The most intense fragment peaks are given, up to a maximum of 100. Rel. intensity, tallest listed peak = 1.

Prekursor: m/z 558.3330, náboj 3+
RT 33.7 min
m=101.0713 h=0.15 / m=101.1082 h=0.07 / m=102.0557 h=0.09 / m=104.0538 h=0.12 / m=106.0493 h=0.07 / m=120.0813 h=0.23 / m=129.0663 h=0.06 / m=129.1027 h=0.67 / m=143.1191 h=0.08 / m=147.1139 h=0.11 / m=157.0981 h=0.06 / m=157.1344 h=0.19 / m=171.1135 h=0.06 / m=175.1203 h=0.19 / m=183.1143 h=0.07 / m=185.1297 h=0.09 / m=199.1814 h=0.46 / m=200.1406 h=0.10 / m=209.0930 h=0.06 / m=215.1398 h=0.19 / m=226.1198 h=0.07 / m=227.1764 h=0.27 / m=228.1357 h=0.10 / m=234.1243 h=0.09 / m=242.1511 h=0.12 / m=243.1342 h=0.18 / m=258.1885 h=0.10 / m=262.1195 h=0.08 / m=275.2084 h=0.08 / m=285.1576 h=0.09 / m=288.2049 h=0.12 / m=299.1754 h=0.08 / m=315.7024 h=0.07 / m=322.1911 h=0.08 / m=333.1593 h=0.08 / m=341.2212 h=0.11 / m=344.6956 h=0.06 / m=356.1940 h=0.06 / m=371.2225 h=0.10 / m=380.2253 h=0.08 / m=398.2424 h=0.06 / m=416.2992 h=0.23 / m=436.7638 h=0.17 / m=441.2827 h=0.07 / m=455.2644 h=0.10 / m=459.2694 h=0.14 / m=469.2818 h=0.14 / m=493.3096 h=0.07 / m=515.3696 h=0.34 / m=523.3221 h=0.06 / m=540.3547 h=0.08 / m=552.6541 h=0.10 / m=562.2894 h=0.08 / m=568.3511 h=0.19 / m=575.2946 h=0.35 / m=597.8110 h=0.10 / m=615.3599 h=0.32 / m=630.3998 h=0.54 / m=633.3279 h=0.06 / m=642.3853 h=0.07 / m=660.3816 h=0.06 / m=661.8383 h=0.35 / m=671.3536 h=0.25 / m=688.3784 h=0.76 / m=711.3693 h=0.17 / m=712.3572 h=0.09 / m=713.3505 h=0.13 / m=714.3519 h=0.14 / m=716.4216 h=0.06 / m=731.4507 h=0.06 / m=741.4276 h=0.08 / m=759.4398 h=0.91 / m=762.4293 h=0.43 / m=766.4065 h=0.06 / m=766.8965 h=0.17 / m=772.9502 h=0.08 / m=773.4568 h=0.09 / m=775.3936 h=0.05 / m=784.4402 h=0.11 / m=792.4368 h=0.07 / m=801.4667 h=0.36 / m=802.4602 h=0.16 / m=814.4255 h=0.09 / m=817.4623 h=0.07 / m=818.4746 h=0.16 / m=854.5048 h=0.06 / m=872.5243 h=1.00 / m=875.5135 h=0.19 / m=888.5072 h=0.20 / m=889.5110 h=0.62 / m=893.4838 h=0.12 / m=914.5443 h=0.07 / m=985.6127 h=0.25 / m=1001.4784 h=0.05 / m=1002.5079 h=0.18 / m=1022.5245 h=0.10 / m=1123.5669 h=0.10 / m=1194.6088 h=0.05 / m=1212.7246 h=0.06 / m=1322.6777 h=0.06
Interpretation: KNFANLLLEDVKIR
Confidence in the match: 99%
Modified residues: none; Formula: C76H129N21O21; Calculated monoisotopic mass: 1671.9672 Da; Error: +6.0 ppm; Intensity explained: 53%; Backbone bonds with an ion: 12 of 13; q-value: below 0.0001; Precursor neutral mass: 1671.977 Da
Peak annotations:
m/z 872.5243: y7
m/z 759.4398: y6
m/z 688.3784: b6
m/z 630.3998: y5
m/z 199.1814: internal LL-CO
m/z 801.4667: b7
m/z 575.2946: b5
m/z 515.3696: y4
m/z 227.1764: internal LL
m/z 671.3536: b6-NH3
m/z 985.6127: y8
m/z 416.2992: y3
m/z 120.0813: imm. F
m/z 175.1203: y1
m/z 215.1398: internal LE-CO
m/z 243.1342: internal LE
m/z 436.7638: y7²⁺
m/z 288.2049: y2
m/z 341.2212: internal NLL
m/z 784.4402: b7-NH3
m/z 371.2225: y6-H2O²⁺
m/z 200.1406: y3-NH3²⁺
m/z 552.6541: precursor-NH3³⁺
m/z 258.1885: y4²⁺
m/z 228.1357: internal NL
m/z 102.0557: imm. E
m/z 234.1243: internal NF-CO
m/z 773.4568: y13²⁺ M+1
m/z 380.2253: y6²⁺
m/z 741.4276: y6-H2O
m/z 333.1593: internal NFA
m/z 772.9502: y13²⁺
m/z 262.1195: internal NF
m/z 315.7024: y5²⁺
m/z 642.3853: y11²⁺
m/z 493.3096: y8²⁺
m/z 101.1082: a1
m/z 226.1198: b2-NH3
m/z 914.5443: b8
m/z 344.6956: b6²⁺
m/z 854.5048: y7-H2O
m/z 1212.7246: y10
Looks chimeric with: LAGGVAVIQVGAATETEMKEKK/4 at m/z 558.31, with y1 147.1139, b2 185.1297, b3 242.1511, y2 275.2084, b4 299.1754, b5 398.2424, b6 469.2818, b7 568.3511, y6 792.4368, y7 893.4838, y8 1022.5245, y9 1123.5669, y10 1194.6088, y12 1322.6777

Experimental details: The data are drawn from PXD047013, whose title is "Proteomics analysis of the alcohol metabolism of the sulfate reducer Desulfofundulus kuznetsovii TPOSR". Sampled organism(s): Desulfofundulus sp. TPOSR. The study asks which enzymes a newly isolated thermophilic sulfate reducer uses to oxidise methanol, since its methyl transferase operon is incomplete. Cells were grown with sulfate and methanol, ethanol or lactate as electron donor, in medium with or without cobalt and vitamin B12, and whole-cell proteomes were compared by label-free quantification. Experimental condition: strain: TPOSR (DSM 110707); genome: GCF_011393055.1; material: cells; treatment: lactate (20 mM) as electron donor; time: mid-exponential phase. Proteolytic enzyme: trypsin. Precursors were fragmented using HCD; instrument: Orbitrap Exploris 480.